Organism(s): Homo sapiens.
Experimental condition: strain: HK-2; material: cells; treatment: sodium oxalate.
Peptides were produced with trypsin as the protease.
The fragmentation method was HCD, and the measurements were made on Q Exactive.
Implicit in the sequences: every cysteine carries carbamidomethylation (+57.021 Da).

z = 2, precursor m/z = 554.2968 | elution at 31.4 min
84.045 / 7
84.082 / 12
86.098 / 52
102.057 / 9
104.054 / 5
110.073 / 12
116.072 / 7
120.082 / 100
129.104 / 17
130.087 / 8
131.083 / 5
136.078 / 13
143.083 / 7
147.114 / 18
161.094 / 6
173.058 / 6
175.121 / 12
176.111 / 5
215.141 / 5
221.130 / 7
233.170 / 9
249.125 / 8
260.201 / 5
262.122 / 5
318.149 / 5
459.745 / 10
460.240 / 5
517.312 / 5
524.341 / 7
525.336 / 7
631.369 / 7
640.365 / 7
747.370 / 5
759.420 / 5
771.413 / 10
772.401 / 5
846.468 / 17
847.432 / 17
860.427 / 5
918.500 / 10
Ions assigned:
mz,ion
84.045,immonium E-H2O
84.082,immonium K-NH3
86.098,immonium L/I
102.057,immonium E
120.082,immonium F
129.104,y1-H2O
130.087,y1-NH3
147.114,y1
260.201,y2
262.122,b3
631.369,y5
759.420,y6
846.468,y7
Peptide candidates:
1) GGFSQEELLK (confidence 0.99)
Modified residues: none
Chemical formula: C49H78N12O17
Calculated monoisotopic mass: 1106.5608 Da
Share of listed intensity explained: 56%
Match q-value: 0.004
Protein: Ribosomal RNA processing protein 1 homolog B (RRP1B, Q14684)
Position in protein: 44-53
Precursor neutral mass: 1106.579 Da